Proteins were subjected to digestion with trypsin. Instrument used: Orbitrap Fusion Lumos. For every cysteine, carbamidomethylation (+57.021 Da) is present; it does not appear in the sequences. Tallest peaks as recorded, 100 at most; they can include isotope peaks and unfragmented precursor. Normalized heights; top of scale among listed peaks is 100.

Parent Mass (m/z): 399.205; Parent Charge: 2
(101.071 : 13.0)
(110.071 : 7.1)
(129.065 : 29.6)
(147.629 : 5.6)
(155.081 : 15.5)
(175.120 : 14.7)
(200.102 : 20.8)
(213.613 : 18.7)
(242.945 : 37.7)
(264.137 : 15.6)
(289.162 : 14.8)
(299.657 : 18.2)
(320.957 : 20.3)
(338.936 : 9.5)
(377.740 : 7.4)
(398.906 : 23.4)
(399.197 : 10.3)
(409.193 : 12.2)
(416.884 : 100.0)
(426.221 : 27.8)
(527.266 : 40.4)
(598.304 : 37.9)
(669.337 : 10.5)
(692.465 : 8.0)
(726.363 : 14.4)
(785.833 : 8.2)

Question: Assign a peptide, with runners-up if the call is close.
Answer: AGAATHNR
Probability correct: 0.99

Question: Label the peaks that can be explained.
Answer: y4+ (527.266) | y5+ (598.304) | b2+ (129.065) | y3+ (426.221) | b3+ (200.102) | y5++ (299.657) | y4++ (264.137) | y2+ (289.162) | y1+ (175.120) | y7+ (726.363) | a2+ (101.071) | y3-NH3+ (409.193) | y6+ (669.337) | imm(H) (110.071)

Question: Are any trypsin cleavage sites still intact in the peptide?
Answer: No.

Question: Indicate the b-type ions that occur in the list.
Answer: b2 and b3.

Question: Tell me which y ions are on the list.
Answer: y1, y2, y3, y4, y5, y6 and y7.